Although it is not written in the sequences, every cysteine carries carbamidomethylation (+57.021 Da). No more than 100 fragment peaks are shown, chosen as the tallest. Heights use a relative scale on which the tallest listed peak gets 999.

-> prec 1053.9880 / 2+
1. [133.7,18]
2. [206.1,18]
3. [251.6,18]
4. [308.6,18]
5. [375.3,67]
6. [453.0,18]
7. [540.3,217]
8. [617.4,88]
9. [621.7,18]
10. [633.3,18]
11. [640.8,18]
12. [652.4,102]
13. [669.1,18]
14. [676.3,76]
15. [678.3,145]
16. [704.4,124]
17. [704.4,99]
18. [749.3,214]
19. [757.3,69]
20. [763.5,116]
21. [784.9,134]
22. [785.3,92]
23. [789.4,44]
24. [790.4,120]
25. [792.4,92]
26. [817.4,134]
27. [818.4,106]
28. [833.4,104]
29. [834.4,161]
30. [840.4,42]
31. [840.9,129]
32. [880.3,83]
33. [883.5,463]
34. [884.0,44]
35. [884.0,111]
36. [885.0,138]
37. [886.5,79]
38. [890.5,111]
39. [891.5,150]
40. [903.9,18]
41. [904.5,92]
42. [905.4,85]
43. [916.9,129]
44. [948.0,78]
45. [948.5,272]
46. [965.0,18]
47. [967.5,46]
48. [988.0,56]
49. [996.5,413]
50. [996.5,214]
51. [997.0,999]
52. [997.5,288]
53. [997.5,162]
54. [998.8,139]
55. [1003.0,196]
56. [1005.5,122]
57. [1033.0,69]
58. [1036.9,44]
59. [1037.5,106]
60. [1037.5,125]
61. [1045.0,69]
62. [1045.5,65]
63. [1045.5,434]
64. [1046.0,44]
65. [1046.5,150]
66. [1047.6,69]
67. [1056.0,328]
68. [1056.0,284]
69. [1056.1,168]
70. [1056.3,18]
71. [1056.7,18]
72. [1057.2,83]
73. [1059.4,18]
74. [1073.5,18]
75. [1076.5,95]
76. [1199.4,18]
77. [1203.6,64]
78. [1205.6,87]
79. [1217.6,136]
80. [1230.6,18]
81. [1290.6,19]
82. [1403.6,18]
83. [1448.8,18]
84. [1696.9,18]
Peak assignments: [(375.3, "y3"), (704.4, "y6"), (890.5, "y8"), (1005.5, "y9"), (1203.6, "y11"), (883.5, "y16^2+"), (948.0, "y17^2+"), (996.5, "y18^2+"), (540.3, "b5"), (904.5, "b8"), (1217.6, "b11"), (1403.6, "b13"), (886.5, "b8-H2O"), (763.5, "a7"), (1045.0, "parent-H2O^2+")]
Sequences that fit: {"DPEPTHNIPTDADNNTLSR": "99%"}
Modified residues: none
Elemental formula: C86H135N27O35
Precursor mass error: +0.0 ppm
Cleavages seen: 9 of 18
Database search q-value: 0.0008
Stretches of unproven order: P4-T5, H6-I8, P9-T10, A12-D13, N14-T16, L17-R19

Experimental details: The sample analysed here came from Saccharomyces cerevisiae. Protease used: trypsin. Fragments were measured at unit resolution, so match them within 0.5 m/z.